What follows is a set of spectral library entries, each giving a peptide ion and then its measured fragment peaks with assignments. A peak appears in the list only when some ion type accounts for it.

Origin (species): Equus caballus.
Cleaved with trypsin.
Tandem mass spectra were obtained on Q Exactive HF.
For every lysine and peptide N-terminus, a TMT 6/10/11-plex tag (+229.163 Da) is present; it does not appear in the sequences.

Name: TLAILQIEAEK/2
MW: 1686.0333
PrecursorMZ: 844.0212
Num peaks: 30
230.170 77 tag ion
242.150 6 int(LQ)
303.223 12 a1
331.217 40 b1
376.275 41 y1
416.306 11 a2
426.291 4 b2-H2O
444.301 43 b2
487.344 11 a3
505.318 19 y2
515.339 100 b3
576.355 32 y3
600.428 10 a4
628.422 62 b4
705.397 29 y4
741.507 35 b5
818.481 26 y5
835.018 6 precursor-H2O²⁺
841.571 4 a6
869.565 32 b6
929.515 6 y6-NH3
946.540 20 y6
982.650 14 b7
1059.624 34 y7
1111.691 11 b8
1172.708 13 y8
1182.729 5 b9
1243.747 11 y9
1311.772 5 b10
1356.829 7 y10
Conf.: high

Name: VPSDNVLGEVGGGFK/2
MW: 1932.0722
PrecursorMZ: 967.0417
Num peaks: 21
230.170 100 tag ion
301.244 44 a1
329.238 53 b1
376.276 22 y1
414.162 8 int(PSDN)
513.231 9 int(PSDNV)
523.344 5 y2
580.365 6 y3
628.350 14 b4
637.387 8 y4
694.408 22 y5
742.396 7 b5
793.477 15 y6
841.462 6 b6
922.520 5 y7
954.544 4 b7
979.541 23 y8
1092.628 15 y9
1140.610 7 b9
1305.738 9 y11
1604.849 26 y14
Conf.: high